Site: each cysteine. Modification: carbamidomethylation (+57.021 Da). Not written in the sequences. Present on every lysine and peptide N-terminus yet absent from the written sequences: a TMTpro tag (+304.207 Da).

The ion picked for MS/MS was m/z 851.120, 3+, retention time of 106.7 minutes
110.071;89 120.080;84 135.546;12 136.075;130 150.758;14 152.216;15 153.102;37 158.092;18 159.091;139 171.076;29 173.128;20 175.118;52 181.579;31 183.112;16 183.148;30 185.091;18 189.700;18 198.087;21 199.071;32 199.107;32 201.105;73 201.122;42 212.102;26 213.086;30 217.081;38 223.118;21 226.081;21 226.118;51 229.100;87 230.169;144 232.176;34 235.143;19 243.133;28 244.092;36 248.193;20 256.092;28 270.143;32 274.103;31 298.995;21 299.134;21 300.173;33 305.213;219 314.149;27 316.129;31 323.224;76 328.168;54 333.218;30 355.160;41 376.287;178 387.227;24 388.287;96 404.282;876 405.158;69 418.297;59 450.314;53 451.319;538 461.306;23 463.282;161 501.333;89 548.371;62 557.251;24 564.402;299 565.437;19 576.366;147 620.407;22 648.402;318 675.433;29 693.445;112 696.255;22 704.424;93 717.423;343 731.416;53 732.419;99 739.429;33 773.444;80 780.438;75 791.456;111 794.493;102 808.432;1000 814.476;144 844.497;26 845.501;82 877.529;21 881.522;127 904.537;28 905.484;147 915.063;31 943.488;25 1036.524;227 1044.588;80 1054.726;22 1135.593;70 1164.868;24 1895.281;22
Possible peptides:
* VPFCPMVGSEVYSTEIK - 0.99
Modified residues: only the fixed ones
Elemental formula: C103[13C]14H185N21[15N]4O33S2
Intensity explained: 61%
Backbone bonds with an ion: 13 of 16
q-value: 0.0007
Species: Mus musculus
Stretches of unproven order: G8-V11
Fragment annotation: immonium F 120.080; immonium Y 136.075; SE-H2O internal 199.071; PM-CO internal 201.105; SE internal 217.081; PM internal 229.100; EI internal 243.133; GSE-H2O internal 256.092; GSE internal 274.103; whole tag 305.213; PMV internal 328.168; a1 376.287; b1 404.282; PFC internal 405.158; y1 451.319; b2 501.333; y2 564.402; a3 620.407; b3 648.402; y3-H2O 675.433; y3 693.445; a4 780.438; y4 794.493; b4 808.432; y5 881.522; b5 905.484; b6 1036.524; y6 1044.588; b7 1135.593

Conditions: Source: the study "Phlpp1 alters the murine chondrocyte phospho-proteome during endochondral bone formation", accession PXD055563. The sample material stems from Mus musculus. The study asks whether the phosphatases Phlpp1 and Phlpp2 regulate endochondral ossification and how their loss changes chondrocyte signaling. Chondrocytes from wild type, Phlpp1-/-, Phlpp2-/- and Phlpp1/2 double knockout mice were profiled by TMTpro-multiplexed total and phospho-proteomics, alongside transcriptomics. Experimental condition: material: chondrocytes; extract: total protein (unenriched); fraction: 11. The digest was prepared with trypsin. Data acquired on Orbitrap Fusion Lumos.